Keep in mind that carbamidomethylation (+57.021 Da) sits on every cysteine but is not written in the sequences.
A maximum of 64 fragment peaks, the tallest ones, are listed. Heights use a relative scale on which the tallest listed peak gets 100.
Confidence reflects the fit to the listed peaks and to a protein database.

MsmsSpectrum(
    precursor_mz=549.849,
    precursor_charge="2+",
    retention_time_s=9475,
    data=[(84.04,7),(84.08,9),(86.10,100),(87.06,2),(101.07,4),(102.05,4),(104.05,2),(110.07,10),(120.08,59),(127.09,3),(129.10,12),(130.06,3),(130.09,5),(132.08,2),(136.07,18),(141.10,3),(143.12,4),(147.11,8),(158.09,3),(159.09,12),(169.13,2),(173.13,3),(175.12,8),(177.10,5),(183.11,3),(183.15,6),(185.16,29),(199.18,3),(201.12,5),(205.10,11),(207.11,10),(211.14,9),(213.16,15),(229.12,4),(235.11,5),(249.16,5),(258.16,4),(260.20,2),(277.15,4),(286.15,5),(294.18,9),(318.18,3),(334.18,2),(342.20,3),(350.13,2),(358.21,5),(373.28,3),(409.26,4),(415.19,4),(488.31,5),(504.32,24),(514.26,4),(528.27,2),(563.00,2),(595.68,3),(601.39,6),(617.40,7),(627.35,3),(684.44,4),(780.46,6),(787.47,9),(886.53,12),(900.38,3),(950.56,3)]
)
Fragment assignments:
  84.08 imm K-NH3
  86.10 imm L/I
  129.10 y1-H2O
  130.09 y1-NH3
  147.11 y1
  159.09 imm W
  185.16 a2
  213.16 b2
  260.20 y2
  342.20 int(LDL)
  373.28 y3
  415.19 int(WLD)
  488.31 y4
  514.26 int(VWLD)
  528.27 int(WLDL)
  601.39 y5
  787.47 y6
  886.53 y7
ID: IVVWLDLLK
Assignment confidence: confident, 99%
Modifications: none; Calculated monoisotopic mass: 1097.6849 Da; Explained intensity: 45%; Backbone bonds with an ion: 7 of 8; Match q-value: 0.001; Observed mass: 1097.683 Da; Residues whose order the peaks leave open: I1-V2

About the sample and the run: This sample is of Mus musculus origin. Sample conditions: genotype: wild type. The proteins were cleaved with trypsin. Instrument: Q Exactive Plus; fragmentation: HCD.